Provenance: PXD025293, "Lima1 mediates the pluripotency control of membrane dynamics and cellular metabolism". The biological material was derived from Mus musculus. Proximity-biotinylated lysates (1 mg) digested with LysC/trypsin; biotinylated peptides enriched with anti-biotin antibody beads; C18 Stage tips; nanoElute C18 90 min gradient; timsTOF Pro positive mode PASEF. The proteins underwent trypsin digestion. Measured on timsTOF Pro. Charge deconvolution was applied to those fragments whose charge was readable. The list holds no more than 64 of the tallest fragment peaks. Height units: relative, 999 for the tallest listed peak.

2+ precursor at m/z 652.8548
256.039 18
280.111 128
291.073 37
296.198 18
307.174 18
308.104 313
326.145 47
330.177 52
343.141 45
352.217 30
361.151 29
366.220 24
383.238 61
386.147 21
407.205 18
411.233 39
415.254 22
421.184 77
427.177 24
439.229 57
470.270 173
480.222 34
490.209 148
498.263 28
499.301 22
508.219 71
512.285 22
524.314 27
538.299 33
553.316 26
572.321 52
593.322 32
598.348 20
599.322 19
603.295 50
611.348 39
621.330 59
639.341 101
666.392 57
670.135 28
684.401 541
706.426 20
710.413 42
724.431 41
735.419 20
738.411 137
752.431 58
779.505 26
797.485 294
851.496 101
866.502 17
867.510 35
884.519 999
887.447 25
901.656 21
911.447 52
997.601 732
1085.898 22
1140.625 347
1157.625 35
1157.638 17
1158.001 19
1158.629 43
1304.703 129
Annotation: a2 (280.111); b2 (308.104); internal-TSH (326.145); internal-C[Carbamidomethyl]LS-18 (343.141); internal-C[Carbamidomethyl]LS (361.151); y3 (383.238); internal-SILT (415.254); b3 (421.184); internal-LTSH (439.229); y4 (470.270); a4 (480.222); b4-18 (490.209); y9^2 (499.301); b4 (508.219); b5-18 (603.295); y6-18 (666.392); y6 (684.401); y7 (797.485); y8-18 (866.502); y8 (884.519); y9 (997.601); y10 (1157.638); p (1304.703)
Best match: FC[Carbamidomethyl]LSILTSHVK 99%
Elemental formula: C59H97N15O16S; Bond coverage: 7 of 10; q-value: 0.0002; Protein match: Elongator complex protein 1 (Elp1, Q7TT37); Species: Mus musculus; Residues the ladder does not order: L6-T7, H9-K11